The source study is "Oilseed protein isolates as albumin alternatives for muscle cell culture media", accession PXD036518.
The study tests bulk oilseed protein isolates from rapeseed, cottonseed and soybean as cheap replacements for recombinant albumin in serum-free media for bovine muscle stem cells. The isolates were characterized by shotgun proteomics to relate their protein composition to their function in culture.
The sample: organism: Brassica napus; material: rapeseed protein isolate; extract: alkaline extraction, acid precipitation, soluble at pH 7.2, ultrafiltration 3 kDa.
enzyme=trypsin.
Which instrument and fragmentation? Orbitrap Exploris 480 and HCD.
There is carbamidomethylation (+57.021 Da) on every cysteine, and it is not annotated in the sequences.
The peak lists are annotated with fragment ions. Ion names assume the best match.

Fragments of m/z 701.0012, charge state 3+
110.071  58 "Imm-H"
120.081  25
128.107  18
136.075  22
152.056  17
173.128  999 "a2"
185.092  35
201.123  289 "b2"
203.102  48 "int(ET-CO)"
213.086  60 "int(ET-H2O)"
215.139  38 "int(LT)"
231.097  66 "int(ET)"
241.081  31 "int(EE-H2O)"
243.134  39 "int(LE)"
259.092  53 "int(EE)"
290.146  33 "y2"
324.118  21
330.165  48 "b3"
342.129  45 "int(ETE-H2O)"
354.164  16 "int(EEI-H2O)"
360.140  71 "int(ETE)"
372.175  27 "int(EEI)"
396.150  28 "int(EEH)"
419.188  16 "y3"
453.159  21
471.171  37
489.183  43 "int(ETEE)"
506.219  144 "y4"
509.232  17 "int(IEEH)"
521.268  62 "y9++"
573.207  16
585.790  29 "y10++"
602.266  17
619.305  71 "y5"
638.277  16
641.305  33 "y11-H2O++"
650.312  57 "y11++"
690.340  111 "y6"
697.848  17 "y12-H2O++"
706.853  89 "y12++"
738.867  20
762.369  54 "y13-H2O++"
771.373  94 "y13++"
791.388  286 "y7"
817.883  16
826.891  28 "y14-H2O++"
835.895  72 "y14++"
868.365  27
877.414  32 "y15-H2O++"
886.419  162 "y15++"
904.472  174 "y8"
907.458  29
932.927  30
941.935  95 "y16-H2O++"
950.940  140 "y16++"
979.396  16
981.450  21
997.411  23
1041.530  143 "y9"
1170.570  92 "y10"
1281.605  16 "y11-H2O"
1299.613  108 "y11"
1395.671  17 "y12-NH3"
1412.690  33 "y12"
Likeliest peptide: SLETEEIEEHLTAISERD, almost certain
Chemical formula: C87H141N23O37 | Intensity explained: 91% | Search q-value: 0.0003 | Observed mass: 2099.982 Da